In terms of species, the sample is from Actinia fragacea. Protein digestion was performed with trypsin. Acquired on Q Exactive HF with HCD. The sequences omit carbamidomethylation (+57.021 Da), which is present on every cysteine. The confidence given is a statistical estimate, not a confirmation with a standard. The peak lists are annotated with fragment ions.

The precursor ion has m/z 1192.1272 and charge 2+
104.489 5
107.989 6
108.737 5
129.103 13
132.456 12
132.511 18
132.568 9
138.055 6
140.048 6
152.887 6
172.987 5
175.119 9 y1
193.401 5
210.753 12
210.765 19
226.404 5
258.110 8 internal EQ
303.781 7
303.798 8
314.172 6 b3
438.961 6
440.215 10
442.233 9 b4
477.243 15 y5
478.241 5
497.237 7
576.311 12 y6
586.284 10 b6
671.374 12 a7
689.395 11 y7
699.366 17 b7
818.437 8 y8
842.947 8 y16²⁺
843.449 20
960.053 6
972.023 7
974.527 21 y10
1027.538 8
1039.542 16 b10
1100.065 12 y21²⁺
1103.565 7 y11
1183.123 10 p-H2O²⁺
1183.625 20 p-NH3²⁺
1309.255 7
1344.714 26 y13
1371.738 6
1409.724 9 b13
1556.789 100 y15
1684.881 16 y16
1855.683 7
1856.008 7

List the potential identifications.
ALEQSGLKPDQLEGVEIVGGSTR
P(correct): 99%
Alternatives: none close

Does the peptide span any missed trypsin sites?
It has none.

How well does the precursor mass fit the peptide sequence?
The m/z calculates to 1192.1268, so the error is +0.3 ppm.